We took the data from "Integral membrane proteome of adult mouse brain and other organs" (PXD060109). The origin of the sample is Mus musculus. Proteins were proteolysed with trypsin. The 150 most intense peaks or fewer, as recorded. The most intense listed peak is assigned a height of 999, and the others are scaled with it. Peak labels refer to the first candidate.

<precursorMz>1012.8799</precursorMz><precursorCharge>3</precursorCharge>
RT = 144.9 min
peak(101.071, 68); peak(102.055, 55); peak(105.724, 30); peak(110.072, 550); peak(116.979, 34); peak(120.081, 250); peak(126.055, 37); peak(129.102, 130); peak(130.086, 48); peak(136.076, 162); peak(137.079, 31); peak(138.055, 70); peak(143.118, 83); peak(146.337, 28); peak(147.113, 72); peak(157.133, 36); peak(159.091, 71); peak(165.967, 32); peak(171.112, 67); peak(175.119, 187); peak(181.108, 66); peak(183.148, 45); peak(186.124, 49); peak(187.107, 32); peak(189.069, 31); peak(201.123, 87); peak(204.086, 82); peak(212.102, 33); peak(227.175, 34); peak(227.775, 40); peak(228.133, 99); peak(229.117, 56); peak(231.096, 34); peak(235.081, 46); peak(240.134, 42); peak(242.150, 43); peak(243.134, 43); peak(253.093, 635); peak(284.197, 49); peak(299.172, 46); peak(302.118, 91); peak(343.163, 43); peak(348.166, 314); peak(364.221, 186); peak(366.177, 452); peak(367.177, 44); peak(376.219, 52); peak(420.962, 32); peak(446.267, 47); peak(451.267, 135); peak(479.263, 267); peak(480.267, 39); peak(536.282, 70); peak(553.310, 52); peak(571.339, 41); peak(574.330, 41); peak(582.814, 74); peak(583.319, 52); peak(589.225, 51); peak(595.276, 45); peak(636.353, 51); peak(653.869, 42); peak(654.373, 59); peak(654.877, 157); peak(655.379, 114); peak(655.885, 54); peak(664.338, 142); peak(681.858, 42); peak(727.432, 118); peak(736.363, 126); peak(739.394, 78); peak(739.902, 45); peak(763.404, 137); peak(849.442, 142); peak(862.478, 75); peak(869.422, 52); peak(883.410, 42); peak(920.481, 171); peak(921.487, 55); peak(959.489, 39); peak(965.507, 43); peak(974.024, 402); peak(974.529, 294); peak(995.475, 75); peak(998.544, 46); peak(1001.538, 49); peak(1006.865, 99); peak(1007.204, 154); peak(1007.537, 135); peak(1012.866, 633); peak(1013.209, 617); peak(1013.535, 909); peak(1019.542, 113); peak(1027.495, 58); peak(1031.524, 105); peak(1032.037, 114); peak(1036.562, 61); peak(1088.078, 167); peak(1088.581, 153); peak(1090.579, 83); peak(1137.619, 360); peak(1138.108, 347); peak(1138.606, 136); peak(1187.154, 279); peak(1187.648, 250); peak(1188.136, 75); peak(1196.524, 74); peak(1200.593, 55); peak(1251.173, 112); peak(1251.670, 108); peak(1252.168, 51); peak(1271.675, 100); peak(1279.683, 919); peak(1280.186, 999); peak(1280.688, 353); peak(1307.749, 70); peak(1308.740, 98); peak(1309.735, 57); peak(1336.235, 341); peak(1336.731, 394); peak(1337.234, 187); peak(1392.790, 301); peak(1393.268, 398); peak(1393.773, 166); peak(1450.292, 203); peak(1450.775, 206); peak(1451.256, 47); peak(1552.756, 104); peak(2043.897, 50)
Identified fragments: immonium Q 101.071, immonium E 102.055, immonium H 110.072, internal IG-CO 143.118, immonium W 159.091, internal IG 171.112, y1 175.119, internal DL-CO 201.123, internal LI 227.175, internal QV 228.133, internal DL 229.117, b2-H2O 235.081, b4++ 240.134, internal LE 243.134, b2 253.093, internal LIG 284.197, internal IGQ 299.172, internal LDN 343.163, b3-H2O 348.166, y5++ 364.221, b3 366.177, b3 iso1 367.177, a4 451.267, b4 479.263, b4 iso1 480.267, b5 536.282, y4 571.339, y9++ 582.814, y9++ iso1 583.319, b6 664.338, y5 727.432, y12++ 739.394, y12++ iso1 739.902, b7 763.404, b8 862.478, y16-NH3++ 965.507, y16++ 974.024, y16++ iso1 974.529, precursor-H2O+++ 1006.865, precursor-H2O+++ iso1 1007.204, precursor-H2O+++ iso2 1007.537, y8-NH3 1019.542, y17++ 1031.524, y8 1036.562, y18++ 1088.078, y18++ iso1 1088.581, b10 1090.579, y19++ 1137.619, y20++ 1187.154, y20++ iso1 1187.648, y21++ 1251.173, y21++ iso1 1251.670, y21++ iso2 1252.168, y22++ 1279.683, y22++ iso1 1280.186, y22++ iso2 1280.688, y23++ 1336.235, y23++ iso1 1336.731, y23++ iso2 1337.234, y24++ 1392.790, y25++ 1450.292
Top candidate: HDLIGQVVLDNLLELAEQPPDRPLWR
Match confidence: very high, 99%
Could also be: none in contention
Theoretical neutral mass: 3035.6193 Da
Precursor error: -0.5 ppm
Matched intensity: 60%
Bond coverage: 16 of 25
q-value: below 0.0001
Neutral mass: 3035.618 Da
Residues the ladder does not order: N11-E14, L15-E17, P19-D21, P23-W25